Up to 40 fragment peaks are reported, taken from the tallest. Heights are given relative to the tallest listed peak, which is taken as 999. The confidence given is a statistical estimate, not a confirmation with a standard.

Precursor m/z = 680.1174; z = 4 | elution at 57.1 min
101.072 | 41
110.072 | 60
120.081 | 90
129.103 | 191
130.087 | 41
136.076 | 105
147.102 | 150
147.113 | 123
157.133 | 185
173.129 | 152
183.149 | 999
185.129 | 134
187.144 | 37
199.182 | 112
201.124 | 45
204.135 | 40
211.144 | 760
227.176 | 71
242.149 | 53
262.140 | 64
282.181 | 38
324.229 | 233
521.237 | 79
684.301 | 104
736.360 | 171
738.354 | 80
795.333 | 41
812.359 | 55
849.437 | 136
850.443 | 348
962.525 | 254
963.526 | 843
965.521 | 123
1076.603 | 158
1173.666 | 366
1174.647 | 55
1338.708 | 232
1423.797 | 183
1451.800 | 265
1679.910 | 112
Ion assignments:
y1 +K 147.113
y2 +D 262.140
y4 +C[Carbamidomethyl]V 521.237
y5 +Y 684.301
y6 +Q 812.359
b2^2 +KK 129.103
b4^2 +EP 242.149
b12 1338.708
b13 +I 1451.800
b15 +VE 1679.910
y1-NH3 130.087
y6-NH3 795.333
a13 1423.797
immonium Q 101.072
immonium H 110.072
immonium Y 136.076
Possible identities:
1. KKEPISIAYHGNIVELLQYC[Carbamidomethyl]VDK, 0.90
Chemical formula: C123H197N31O36S | Mass error: +5.4 ppm | Explained intensity: 24% | Cleavages seen: 10 of 22 | Residues the ladder does not order: E3-P4, I5-N12, V14-E15, C20-V21

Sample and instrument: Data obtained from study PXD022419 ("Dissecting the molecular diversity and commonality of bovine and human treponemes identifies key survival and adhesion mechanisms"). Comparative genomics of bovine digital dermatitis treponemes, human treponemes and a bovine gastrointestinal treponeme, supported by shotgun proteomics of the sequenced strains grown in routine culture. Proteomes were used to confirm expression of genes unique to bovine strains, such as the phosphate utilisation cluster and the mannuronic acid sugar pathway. Proteins were digested with trypsin. The instrument was Q Exactive.